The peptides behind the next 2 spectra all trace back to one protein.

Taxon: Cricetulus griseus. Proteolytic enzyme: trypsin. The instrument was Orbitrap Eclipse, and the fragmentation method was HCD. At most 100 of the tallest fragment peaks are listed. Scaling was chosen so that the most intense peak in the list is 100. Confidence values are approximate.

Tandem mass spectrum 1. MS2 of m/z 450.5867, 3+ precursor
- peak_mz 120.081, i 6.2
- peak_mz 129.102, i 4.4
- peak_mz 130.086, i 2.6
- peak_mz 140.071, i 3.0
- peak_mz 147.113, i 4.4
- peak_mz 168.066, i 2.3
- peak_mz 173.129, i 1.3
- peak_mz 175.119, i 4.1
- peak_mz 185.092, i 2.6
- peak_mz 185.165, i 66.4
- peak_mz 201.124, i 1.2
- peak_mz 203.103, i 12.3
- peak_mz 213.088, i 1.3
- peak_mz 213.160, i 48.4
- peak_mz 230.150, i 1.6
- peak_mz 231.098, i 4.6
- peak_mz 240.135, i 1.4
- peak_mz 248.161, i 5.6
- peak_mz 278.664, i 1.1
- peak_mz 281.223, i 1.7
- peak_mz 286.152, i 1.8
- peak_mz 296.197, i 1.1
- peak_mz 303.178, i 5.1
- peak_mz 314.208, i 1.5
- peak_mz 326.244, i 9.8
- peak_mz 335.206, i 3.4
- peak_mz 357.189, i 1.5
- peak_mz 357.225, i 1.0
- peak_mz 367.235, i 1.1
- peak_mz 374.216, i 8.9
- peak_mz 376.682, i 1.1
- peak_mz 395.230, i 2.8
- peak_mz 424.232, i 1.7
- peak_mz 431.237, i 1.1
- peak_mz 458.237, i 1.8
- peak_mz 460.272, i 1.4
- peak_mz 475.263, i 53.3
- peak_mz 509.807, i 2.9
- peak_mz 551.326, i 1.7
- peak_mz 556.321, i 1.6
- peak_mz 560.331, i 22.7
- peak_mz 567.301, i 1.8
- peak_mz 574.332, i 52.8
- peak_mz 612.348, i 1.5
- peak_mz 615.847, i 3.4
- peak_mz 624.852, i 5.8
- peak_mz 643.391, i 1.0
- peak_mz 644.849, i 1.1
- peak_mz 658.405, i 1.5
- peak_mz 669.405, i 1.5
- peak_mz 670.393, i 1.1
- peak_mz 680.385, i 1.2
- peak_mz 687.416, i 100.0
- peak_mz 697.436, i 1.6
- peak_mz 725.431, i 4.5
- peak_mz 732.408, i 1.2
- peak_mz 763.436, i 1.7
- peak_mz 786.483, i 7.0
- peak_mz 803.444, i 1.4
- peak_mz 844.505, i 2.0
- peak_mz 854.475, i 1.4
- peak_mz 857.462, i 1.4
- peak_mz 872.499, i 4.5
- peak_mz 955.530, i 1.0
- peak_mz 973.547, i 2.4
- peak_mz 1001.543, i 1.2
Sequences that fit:
1) TETVRPASIFTK [99%]
Fragment annotation: y1 at 147.11; y2 at 248.16; y3 at 395.23; y7 at 763.44; y8++ at 460.27; y9++ at 509.81; y10++ at 560.33; y11++ at 624.85; b2 at 231.10; b9 at 955.53; y1-H2O at 129.10; y1-NH3 at 130.09; y2-H2O at 230.15; y10-H2O++ at 551.33; y11-H2O++ at 615.85; b2-H2O at 213.09; a2 at 203.10; immonium F at 120.08
Likely co-fragmented peptide: LVIVTAGAR/2 at m/z 450.29, with y1 at 175.12; b2 at 213.16; y3 at 303.18; b3 at 326.24; y4 at 374.22; y5 at 475.26; y6 at 574.33; y7 at 687.42; y8 at 786.48

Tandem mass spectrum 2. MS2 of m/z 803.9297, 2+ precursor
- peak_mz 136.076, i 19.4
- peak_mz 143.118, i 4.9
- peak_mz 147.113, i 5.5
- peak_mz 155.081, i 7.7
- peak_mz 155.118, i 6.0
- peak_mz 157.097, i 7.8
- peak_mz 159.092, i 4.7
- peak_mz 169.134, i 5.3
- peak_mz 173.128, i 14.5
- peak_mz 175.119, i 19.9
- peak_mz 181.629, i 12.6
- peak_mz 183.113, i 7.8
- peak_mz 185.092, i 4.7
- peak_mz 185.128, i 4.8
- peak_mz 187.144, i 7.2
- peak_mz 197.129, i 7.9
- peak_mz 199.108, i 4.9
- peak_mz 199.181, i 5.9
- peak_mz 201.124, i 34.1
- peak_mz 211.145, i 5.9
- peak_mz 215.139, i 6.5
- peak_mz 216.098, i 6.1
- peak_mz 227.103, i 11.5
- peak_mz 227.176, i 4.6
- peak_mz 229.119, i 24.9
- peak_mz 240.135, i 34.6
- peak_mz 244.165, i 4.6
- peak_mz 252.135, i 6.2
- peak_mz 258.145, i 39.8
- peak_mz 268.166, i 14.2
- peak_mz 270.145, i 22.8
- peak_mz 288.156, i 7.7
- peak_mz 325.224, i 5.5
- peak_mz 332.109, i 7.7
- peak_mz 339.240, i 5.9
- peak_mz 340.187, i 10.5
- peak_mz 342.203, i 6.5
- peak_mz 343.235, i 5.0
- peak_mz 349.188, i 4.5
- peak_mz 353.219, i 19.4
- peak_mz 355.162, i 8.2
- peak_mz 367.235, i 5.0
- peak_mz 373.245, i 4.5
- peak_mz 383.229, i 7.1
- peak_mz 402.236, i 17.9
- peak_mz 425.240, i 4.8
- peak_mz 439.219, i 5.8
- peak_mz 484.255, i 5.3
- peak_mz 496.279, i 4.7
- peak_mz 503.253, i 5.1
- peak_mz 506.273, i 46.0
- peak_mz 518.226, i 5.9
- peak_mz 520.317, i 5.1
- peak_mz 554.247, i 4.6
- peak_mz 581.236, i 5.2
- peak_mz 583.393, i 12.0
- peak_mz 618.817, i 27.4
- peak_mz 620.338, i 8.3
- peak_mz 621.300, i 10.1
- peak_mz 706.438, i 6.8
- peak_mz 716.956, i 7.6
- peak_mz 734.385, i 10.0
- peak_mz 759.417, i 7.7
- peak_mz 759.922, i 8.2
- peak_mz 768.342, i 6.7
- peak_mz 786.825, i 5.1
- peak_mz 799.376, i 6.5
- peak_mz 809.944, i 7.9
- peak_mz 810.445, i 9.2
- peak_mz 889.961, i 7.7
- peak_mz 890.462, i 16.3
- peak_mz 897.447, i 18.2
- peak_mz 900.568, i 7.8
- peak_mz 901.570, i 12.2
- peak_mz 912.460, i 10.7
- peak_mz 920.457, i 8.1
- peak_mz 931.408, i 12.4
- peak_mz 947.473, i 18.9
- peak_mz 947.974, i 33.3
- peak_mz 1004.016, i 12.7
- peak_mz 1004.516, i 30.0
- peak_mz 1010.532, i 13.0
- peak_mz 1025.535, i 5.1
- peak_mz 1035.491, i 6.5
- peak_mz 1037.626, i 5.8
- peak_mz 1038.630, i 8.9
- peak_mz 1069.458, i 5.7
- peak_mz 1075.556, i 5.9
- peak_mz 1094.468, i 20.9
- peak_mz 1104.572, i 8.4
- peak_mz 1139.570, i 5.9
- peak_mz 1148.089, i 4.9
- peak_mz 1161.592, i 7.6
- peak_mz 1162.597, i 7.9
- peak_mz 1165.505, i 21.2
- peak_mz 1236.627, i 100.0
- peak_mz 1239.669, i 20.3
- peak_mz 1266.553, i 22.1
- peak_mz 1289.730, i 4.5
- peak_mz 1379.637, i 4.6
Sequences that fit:
1) GVTLPELYLDPAYR [99%]
Fragment annotation: y1 at 175.12; y4 at 506.27; y5 at 621.30; y6 at 734.39; y7 at 897.45; y8 at 1010.53; y9 at 1139.57; y10 at 1236.63; y10++ at 618.82; b2 at 157.10; b3 at 258.15; b3-H2O at 240.14; b4-H2O at 353.22; int(LPE) at 340.19; int(PELY) at 503.25; immonium Y at 136.08
Likely co-fragmented peptide: DLLTAYYDVDYEK/2 at m/z 804.38, with y1 at 147.11; b2 at 229.12; b3 at 342.20; y3 at 439.22; y4 at 554.25; y6 at 768.34; y7 at 931.41; y8 at 1094.47; y9 at 1165.51; y10 at 1266.55; y11 at 1379.64

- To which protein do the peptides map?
  Carnitine O-palmitoyltransferase 2, mitochondrial (Cpt2, G3GTN3).

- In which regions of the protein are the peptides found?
  TETVRPASIFTK (500-511), GVTLPELYLDPAYR (568-581).

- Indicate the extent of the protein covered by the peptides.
  Covered: 26 of 659 residues = 4%.